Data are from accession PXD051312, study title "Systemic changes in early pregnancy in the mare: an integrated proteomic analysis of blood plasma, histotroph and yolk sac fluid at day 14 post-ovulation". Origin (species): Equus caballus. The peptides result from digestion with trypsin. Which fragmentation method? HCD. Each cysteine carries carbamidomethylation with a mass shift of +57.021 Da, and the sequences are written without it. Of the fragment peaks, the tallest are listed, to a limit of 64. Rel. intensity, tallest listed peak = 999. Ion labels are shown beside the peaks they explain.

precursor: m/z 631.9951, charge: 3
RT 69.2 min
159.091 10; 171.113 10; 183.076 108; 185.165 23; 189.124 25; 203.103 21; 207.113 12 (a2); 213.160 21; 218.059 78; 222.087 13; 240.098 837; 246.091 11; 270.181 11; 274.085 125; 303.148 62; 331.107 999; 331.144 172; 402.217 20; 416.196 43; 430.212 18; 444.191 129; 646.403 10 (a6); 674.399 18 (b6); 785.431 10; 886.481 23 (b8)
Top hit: AYVRLAPDYDALDVANK
Estimated probability: 60%
Competing matches: anything else 40%